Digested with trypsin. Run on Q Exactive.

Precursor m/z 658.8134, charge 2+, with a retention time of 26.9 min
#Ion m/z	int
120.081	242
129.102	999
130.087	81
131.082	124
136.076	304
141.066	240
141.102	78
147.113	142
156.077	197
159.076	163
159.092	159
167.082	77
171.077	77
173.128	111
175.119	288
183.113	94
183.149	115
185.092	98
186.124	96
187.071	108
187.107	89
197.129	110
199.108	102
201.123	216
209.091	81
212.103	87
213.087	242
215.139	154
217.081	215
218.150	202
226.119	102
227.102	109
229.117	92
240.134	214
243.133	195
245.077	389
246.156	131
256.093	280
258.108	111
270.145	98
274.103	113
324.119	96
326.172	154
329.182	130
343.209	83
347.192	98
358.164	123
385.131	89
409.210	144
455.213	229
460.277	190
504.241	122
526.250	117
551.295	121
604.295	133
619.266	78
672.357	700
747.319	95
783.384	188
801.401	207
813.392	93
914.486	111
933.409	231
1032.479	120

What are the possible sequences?
  GTDELEPDLEAK - 0.99

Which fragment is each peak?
{"y(1)-H2O": 129.102, "y(1)-NH3": 130.087, "a(2)": 131.082, "b(2)-H2O": 141.066, "y(1)": 147.113, "b(2)": 159.076, "y(2)-NH3": 201.123, "y(2)": 218.150, "b(3)-H2O": 256.093, "b(3)": 274.103, "internal PDL": 326.172, "y(3)-H2O": 329.182, "y(3)": 347.192, "b(4)-H2O": 385.131, "internal LEPD": 455.213, "y(4)": 460.277, "internal PDLEA": 526.250, "y(6)": 672.357, "y(7)-H2O": 783.384, "y(7)": 801.401, "y(8)": 914.486}

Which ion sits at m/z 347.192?
m/z 347.192, ion y(3), the last 3 residues (EAK), charge 1+.

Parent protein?
Alanine--tRNA ligase (ALA1, A0A177DPC1, Alternaria alternata), residues 145 to 156.

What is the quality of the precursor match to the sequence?
m/z (calc) = 658.8144; error = -1.6 ppm.